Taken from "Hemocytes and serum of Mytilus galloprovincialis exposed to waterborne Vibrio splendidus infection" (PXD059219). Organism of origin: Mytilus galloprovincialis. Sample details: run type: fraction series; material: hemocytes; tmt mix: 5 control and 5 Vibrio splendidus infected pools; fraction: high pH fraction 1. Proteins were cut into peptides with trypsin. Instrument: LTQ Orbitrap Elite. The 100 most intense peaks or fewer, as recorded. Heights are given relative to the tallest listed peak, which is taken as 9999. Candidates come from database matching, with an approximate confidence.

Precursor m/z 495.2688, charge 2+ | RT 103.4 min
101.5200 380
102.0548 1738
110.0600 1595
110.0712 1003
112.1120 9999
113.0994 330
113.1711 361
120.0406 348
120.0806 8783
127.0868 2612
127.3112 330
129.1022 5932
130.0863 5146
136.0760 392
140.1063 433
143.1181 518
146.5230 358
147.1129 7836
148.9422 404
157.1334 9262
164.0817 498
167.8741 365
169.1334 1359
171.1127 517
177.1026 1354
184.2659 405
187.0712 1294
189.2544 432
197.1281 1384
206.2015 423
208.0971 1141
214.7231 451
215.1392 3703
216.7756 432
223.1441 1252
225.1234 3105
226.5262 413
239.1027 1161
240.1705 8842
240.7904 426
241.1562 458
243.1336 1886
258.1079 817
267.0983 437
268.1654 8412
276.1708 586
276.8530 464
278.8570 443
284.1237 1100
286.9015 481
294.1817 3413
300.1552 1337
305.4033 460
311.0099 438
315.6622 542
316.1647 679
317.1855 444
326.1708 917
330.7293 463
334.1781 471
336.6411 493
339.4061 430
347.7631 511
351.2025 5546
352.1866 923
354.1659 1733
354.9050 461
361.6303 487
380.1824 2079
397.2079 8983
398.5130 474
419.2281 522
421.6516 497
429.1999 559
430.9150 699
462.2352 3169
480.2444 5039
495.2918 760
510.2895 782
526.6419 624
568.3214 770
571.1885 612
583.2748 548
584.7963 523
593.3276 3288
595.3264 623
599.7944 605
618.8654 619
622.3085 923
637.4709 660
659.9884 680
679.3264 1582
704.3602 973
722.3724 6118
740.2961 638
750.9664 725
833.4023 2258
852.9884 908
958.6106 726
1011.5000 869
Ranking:
  [Delta:H(2)C(2)]-IQEIEGFK	strong
Calculated monoisotopic mass: 988.5229 Da
Mass error: +0.1 ppm
Intensity explained: 68%
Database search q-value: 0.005
Ions assigned: 112.1120 a1 | 397.2079 b3 | 240.1705 a2 | 120.0806 Imm-F | 268.1654 b2 | 147.1129 y1 | 722.3724 y6 | 129.1022 y1-18 | 351.2025 y3 | 130.0863 y1-17 | 480.2444 y4 | 215.1392 internal-EI-28 | 294.1817 y2 | 593.3276 y5 | 462.2352 y4-18 | 225.1234 internal-EI-18 | 833.4023 y7-17 | 380.1824 b3-17 | 243.1336 internal-EI | 102.0548 Imm-E | 679.3264 b6-17 | 300.1552 internal-IEG | 187.0712 internal-EG | 704.3602 y6-18 | 622.3085 b5-17 | 258.1079 internal-QE | 510.2895 b4 | 276.1708 y2-18 | 429.1999 internal-EIEG | 334.1781 y3-17 | 140.1063 b1